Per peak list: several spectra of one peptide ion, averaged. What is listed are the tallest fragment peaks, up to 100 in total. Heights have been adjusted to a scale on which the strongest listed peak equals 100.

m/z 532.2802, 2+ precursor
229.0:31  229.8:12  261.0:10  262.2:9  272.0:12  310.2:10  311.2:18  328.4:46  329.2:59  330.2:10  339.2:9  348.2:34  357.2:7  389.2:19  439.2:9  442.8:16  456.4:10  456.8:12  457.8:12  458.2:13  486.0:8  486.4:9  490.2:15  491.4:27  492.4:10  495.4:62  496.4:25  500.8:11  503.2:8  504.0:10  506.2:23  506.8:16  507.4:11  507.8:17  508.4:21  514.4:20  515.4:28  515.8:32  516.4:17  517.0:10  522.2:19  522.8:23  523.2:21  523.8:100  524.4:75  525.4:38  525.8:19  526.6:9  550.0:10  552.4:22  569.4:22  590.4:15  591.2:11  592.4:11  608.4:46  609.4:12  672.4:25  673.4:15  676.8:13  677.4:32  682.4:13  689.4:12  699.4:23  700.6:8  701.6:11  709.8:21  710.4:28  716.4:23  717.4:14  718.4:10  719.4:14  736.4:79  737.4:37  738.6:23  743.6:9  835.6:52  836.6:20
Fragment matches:
m/z 229.0: b2
m/z 261.0: y2
m/z 310.2: b3-H2O
m/z 311.2: b3-NH3
m/z 328.4: b3
m/z 348.2: y3
m/z 439.2: b4-NH3
m/z 456.4: b4
m/z 495.4: y4
m/z 496.4: y4 M+1
m/z 569.4: b5
m/z 608.4: y5
m/z 609.4: y5 M+1
m/z 699.4: b6-NH3
m/z 700.6: b6-NH3 M+1
m/z 716.4: b6
m/z 736.4: y6
m/z 737.4: y6 M+1
m/z 835.6: y7
m/z 836.6: y7 M+1
Top candidate: NNVQLFSNK
Posterior probability: 99%
Chemical formula: C46H74N14O15; Calculated mass: 1062.5458 Da; Share of listed intensity explained: 35%; Cleavages seen: 6 of 8

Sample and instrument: In terms of species, the sample is from Danio rerio. The data were collected using CID fragmentation. Fragment tolerance: 0.5 m/z.